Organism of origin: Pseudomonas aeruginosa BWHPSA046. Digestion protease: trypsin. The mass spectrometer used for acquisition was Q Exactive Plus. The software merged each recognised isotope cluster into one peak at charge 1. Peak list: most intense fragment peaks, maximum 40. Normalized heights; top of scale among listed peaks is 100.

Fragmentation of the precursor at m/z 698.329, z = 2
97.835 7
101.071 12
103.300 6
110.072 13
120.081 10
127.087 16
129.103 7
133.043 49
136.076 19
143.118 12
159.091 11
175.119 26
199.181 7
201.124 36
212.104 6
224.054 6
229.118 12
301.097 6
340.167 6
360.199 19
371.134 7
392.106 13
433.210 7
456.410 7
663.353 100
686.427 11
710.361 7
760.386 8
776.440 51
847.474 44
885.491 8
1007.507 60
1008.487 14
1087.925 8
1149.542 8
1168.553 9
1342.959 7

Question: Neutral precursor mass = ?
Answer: From (m/z − 1.00728) × 2 we get 1394.643 Da.

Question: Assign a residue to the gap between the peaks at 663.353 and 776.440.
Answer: Measured gap 113.087 versus residue mass 113.084: a match to leucine or isoleucine (L/I).

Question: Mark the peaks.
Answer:
ion	m/z
imm. Q	101.071
imm. F	120.081
imm. C(cam)	133.043
y1	175.119
a2	201.124
b2	229.118
y3	360.199
b3-H2O	371.134
int C[+57.0215]C[+57.0215]A	392.106
y6	663.353
y7	776.440
y8	847.474
y9	1007.507

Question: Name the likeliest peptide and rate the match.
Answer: DLC[+57.0215]C[+57.0215]ALGFVGQR
Estimated confidence: 0.99
Next best: none found